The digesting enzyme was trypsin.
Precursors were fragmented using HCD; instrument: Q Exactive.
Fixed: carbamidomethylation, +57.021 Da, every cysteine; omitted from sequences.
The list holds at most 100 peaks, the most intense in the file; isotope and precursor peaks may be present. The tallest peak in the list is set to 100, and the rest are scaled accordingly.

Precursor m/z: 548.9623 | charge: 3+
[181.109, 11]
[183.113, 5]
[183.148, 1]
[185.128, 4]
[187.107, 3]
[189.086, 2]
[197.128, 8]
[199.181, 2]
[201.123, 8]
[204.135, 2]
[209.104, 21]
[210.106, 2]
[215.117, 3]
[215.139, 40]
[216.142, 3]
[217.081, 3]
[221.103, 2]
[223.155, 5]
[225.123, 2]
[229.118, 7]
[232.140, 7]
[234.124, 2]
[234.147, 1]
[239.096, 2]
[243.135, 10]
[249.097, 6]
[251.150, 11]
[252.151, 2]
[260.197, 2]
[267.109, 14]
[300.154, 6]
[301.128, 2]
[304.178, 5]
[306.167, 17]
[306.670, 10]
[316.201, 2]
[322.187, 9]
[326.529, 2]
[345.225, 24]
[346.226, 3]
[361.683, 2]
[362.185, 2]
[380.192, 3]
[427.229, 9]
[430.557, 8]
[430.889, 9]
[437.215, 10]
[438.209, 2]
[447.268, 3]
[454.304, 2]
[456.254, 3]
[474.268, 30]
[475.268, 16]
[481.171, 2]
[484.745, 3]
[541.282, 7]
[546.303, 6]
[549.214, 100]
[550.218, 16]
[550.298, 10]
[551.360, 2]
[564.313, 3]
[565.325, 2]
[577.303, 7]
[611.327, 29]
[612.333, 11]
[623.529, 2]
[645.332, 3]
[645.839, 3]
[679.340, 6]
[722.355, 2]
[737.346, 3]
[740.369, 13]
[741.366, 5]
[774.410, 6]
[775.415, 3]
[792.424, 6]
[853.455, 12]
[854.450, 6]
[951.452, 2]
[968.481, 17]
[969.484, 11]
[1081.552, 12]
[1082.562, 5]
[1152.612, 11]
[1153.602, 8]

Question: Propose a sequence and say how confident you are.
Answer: ELLHAIDLEHEIGR (99%)

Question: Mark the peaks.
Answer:
181.11 internal HA-28
185.13 internal AI
201.12 internal ID-28
209.10 internal HA
210.11 internal HA isotope
215.12 y2-17
215.14 a2
216.14 a2 isotope
223.16 internal LH-28
225.12 b2-18
229.12 internal ID
232.14 y2
243.14 b2
249.10 internal EH-18
251.15 internal LH
252.15 internal LH isotope
267.11 internal EH
300.15 internal AID
306.17 y5^2
306.67 y5^2 isotope
322.19 internal LHA
345.23 y3
346.23 y3 isotope
361.68 y6-18^2
362.19 internal LEH-18
380.19 internal LEH
427.23 y7^2
430.56 y11^3
430.89 y11^3 isotope
437.22 internal HAID
456.25 y4-18
474.27 y4
475.27 y4 isotope
484.75 y8^2
541.28 y9^2
546.30 b5-18
564.31 b5
577.30 b10-18^2
611.33 y5
612.33 y5 isotope
645.33 y11^2
645.84 y11^2 isotope
722.36 y6-18
740.37 y6
741.37 y6 isotope
774.41 b7-18
775.42 b7-18 isotope
792.42 b7
853.46 y7
951.45 y8-17
968.48 y8
969.48 y8 isotope
1081.55 y9
1082.56 y9 isotope
1152.61 y10